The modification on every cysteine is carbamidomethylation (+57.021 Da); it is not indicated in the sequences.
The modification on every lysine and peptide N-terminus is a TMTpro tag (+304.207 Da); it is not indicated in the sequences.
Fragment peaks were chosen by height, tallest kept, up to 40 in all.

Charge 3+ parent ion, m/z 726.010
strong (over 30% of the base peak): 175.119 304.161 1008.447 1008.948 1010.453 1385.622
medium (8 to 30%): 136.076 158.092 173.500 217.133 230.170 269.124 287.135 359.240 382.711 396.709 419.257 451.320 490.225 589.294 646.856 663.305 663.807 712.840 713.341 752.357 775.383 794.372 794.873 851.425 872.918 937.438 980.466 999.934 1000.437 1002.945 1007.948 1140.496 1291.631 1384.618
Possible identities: {"NGCRPFCEVYVGEER": "99%"}
Modifications: only the fixed ones
Calculated mass: 2175.0162 Da
Cleavages seen: 10 of 14
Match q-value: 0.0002
Residues the ladder does not order: G2-R4, P5-F6, G12-E13
Peak labels: 136.076 [Imm-Y], 158.092 [y1-NH3], 175.119 [y1], 287.135 [y2-NH3], 304.161 [y2], 396.709 [b4^2+], 419.257 [b1], 490.225 [y4], 589.294 [y5], 663.305 [b8^2+], 663.807 [b8^2+ 13C], 712.840 [b9^2+], 713.341 [b9^2+ 13C], 752.357 [y6], 775.383 [b4-NH3], 794.372 [b10^2+], 851.425 [y7], 980.466 [y8], 1140.496 [y9], 1384.618 [y11], 1385.622 [y11 13C]

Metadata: Organism: Rattus norvegicus. The sample: material: whole brain. The enzyme used for digestion was trypsin. Spectra were acquired by HCD fragmentation; the instrument was Orbitrap Fusion.